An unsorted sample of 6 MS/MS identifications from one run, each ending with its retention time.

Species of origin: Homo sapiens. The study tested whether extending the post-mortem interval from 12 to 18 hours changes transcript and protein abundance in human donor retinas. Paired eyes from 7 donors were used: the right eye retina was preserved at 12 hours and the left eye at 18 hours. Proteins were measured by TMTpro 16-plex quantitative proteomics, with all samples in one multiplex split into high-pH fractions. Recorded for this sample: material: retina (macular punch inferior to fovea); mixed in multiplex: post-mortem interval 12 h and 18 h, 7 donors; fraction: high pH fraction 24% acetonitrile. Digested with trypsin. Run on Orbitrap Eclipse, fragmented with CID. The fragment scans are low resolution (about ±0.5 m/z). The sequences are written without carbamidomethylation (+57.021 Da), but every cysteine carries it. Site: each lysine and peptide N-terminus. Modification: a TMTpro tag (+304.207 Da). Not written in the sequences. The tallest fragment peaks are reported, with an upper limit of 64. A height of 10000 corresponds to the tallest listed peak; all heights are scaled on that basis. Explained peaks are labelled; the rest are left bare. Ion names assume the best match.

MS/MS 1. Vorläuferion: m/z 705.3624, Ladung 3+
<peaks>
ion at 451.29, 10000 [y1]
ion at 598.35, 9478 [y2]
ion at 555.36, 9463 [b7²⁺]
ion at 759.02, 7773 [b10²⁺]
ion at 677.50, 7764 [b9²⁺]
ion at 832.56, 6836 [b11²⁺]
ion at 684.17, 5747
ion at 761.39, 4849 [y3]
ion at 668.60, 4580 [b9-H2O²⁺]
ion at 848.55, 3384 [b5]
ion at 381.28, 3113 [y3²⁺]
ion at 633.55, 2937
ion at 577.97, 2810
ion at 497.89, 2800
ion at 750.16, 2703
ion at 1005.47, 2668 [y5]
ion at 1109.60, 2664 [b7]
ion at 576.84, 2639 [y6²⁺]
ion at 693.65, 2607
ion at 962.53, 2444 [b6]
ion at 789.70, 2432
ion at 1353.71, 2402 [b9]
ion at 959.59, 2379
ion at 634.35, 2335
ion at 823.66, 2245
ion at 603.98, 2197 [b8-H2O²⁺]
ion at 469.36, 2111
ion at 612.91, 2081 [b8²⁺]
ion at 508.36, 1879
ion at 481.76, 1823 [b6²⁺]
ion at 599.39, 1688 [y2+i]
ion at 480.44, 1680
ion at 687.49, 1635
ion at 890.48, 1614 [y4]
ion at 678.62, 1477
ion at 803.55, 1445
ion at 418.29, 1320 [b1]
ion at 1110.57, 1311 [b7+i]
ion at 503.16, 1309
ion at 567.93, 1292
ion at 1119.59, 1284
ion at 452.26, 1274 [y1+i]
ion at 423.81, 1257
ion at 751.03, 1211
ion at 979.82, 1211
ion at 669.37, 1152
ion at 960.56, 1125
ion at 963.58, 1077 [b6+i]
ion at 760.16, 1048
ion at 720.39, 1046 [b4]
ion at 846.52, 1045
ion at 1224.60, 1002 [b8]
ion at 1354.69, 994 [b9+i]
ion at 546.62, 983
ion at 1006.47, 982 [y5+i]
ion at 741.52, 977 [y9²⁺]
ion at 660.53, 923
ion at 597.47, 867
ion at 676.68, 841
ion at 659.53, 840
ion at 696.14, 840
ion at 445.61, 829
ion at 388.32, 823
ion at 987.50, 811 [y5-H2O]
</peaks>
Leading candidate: LTNSQNFDEYM[Oxidation]K
Certainty: 99%
Eluted at 54.2 min

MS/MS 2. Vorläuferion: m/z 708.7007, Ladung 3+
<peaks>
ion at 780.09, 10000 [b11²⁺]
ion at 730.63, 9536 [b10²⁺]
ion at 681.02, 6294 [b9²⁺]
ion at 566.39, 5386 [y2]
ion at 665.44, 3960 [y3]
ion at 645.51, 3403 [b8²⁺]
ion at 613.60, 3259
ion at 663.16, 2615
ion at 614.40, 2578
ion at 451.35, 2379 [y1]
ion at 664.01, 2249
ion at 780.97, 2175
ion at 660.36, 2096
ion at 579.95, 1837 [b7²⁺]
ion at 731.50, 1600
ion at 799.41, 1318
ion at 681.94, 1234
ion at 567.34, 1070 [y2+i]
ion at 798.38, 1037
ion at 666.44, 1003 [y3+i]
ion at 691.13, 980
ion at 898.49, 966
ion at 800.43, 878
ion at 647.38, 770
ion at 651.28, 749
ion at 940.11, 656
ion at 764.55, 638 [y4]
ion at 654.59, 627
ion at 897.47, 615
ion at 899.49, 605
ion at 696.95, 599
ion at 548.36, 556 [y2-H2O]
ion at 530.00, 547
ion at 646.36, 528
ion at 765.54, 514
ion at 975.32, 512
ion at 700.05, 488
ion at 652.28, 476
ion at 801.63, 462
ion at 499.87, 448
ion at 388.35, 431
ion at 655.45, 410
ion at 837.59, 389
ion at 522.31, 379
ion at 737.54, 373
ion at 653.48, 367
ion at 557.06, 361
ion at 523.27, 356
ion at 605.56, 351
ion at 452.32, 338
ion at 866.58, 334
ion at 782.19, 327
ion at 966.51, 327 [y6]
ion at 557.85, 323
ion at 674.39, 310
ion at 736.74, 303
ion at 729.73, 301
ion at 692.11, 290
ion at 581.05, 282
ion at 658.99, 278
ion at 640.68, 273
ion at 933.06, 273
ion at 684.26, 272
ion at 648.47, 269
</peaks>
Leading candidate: M[Oxidation]EAEDYVMAVVDK
Certainty: 99%
Eluted at 82.8 min

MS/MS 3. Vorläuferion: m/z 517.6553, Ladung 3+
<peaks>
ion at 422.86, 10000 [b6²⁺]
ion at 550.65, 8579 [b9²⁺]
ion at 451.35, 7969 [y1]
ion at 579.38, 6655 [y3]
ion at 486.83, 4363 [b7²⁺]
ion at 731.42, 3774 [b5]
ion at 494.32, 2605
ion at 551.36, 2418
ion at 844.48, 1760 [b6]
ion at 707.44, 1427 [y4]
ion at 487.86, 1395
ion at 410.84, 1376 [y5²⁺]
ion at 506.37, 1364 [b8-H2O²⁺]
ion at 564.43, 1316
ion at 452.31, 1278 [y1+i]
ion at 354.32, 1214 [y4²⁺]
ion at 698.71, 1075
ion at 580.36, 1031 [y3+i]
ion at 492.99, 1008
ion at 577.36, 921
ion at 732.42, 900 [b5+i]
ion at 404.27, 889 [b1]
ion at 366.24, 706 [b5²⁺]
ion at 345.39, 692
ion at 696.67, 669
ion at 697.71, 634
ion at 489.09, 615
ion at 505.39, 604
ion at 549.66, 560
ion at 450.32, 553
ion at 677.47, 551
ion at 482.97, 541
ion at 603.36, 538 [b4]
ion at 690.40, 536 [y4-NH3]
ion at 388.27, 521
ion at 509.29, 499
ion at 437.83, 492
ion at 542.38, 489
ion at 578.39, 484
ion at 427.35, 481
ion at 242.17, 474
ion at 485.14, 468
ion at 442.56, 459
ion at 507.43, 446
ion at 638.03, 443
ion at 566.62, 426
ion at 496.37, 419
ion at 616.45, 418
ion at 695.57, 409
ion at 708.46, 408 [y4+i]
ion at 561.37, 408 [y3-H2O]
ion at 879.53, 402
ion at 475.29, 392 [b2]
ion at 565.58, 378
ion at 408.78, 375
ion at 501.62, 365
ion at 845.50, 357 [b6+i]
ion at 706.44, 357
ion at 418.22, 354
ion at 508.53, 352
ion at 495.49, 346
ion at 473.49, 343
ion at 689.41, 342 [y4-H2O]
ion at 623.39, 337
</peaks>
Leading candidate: VAGAQIQGAK
Certainty: 99%
Eluted at 38.5 min

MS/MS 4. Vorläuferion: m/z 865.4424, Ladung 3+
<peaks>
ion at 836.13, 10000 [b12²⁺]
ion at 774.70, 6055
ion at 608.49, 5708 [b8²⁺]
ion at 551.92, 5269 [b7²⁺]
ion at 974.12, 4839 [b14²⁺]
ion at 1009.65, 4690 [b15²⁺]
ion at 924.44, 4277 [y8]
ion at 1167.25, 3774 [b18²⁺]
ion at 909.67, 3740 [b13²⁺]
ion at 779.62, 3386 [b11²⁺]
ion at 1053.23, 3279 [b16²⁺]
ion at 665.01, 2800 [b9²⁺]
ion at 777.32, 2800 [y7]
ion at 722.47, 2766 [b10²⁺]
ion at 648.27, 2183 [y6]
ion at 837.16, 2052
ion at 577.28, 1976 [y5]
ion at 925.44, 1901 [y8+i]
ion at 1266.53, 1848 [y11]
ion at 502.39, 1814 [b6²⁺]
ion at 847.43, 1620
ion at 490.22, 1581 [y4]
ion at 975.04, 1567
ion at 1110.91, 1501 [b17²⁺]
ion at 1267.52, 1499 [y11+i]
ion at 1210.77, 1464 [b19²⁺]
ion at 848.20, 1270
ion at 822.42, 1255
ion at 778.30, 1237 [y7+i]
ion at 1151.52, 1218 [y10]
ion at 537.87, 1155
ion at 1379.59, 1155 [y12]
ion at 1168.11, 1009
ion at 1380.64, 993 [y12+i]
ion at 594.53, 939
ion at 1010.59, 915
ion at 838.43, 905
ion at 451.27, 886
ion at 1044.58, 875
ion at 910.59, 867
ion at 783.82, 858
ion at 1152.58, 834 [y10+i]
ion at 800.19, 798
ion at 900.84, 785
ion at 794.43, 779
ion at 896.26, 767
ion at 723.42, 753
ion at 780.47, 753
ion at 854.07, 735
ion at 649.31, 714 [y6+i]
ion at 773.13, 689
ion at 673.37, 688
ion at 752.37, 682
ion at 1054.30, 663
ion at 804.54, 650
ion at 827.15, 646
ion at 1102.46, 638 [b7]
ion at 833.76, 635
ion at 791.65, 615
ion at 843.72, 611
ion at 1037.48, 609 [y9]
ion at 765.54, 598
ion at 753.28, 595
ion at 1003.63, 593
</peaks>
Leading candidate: HDM[Oxidation]IGEVILDNLFEASDLSR
Certainty: 99%
Eluted at 103.2 min

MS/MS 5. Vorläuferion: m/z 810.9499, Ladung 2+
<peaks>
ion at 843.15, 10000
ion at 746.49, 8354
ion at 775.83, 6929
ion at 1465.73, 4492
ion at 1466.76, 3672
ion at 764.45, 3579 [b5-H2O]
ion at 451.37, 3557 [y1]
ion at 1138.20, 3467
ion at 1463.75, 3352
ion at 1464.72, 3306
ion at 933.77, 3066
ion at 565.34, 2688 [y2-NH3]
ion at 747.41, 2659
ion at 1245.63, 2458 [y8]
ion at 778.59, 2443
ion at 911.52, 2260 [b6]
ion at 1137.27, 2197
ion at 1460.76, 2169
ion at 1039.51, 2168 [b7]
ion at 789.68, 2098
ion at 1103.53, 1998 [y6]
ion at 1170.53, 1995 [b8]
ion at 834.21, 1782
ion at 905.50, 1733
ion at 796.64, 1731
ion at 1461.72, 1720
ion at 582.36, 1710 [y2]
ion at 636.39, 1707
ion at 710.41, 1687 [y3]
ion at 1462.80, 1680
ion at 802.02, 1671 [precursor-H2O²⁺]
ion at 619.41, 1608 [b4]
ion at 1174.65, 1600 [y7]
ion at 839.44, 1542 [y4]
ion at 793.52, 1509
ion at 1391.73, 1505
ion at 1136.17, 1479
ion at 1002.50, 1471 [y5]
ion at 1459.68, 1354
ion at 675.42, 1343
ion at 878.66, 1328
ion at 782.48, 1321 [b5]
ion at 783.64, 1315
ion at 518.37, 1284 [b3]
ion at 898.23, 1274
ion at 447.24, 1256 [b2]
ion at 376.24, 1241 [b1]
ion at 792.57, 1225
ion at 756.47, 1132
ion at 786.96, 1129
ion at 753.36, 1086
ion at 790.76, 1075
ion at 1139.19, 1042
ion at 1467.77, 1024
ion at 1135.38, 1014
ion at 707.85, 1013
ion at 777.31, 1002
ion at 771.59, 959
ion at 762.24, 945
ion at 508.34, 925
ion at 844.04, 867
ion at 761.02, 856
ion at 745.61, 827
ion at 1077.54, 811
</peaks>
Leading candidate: AAATYEQMK
Certainty: 99%
Eluted at 42.4 min

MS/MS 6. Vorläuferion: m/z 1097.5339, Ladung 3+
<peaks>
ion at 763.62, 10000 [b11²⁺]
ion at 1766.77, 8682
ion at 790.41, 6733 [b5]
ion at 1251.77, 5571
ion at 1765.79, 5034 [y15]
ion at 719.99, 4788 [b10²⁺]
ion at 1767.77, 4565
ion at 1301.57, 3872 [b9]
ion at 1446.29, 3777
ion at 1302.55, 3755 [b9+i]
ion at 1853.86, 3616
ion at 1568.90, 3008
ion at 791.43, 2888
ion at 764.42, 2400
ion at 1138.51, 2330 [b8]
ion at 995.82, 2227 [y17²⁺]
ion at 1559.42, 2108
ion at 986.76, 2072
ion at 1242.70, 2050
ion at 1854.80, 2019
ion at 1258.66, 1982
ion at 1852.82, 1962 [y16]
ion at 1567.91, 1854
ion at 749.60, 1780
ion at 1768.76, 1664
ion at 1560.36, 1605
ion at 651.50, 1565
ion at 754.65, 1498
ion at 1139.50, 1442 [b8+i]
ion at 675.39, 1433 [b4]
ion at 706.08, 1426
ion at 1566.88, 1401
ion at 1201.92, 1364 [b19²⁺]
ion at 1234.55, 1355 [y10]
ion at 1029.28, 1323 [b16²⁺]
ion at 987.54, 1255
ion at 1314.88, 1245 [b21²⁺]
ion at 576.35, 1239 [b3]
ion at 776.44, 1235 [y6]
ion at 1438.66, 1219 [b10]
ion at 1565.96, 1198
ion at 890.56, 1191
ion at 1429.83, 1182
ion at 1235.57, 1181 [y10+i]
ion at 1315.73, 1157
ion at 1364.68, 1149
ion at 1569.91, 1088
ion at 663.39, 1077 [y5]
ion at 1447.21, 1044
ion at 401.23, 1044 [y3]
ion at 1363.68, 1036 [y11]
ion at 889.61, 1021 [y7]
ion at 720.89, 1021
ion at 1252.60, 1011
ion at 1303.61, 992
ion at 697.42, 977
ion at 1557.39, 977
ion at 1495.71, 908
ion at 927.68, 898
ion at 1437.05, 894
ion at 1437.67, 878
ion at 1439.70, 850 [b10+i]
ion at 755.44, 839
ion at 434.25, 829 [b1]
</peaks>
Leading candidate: EAAVDFSNYHSPSSMEESEIIFDLLR
Certainty: 99%
Eluted at 101.4 min